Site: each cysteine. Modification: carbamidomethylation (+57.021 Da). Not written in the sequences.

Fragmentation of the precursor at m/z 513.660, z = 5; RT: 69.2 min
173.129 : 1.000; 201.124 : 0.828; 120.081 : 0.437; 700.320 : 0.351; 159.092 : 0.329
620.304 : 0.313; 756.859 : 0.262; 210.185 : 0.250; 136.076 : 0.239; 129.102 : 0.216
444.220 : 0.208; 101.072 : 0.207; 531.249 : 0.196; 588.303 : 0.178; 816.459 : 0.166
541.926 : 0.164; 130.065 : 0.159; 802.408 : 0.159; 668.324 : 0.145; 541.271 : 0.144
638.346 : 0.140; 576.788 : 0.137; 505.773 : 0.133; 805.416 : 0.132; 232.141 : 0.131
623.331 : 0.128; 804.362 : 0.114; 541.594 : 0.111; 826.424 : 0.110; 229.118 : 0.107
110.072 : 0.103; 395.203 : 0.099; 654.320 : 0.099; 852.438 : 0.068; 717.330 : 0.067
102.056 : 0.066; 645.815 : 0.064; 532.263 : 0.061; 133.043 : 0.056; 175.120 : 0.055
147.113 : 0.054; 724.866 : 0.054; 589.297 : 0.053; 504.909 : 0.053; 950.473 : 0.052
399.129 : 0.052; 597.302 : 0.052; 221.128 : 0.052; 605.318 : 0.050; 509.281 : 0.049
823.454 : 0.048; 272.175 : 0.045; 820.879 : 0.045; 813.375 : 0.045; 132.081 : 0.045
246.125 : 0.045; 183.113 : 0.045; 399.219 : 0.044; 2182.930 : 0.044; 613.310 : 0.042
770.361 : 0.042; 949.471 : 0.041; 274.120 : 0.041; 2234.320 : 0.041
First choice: TVWKYFVQLCSALEHM(+15.99)HSRR [0.90]
Mods: oxidation on M16
Molecular formula: C114H174N34O30S2
Organism: Homo sapiens
Precursor neutral mass: 2563.264 Da
Residues the ladder does not order: T1-V2, W3-V7, L13-R19
Assigned peaks:
* 175.120 = y1
* 541.271 = y8++
* 576.788 = y9++
* 620.304 = y10++
* 700.320 = y11++
* 756.859 = y12++
* 504.909 = y12+++
* 820.879 = y13++
* 201.124 = b2
* 638.346 = y5-CH4SO
* 532.263 = y8-H2O++
* 588.303 = y10-CH4SO++
* 668.324 = y11-CH4SO++
* 724.866 = y12-CH4SO++
* 183.113 = b2-H2O
* 173.129 = a2
* 246.125 = LC-CO internal
* 274.120 = LC internal
* 101.072 = imm(Q)
* 102.056 = imm(E)
* 110.072 = imm(H)
* 120.081 = imm(F)
* 133.043 = imm(C(cam))
* 136.076 = imm(Y)
* 159.092 = imm(W)

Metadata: Material from Homo sapiens was analysed. Conditions of this sample: extract: K-GG peptide immunoprecipitation; treatment: none. The digesting enzyme was trypsin. Fragmentation mode: HCD.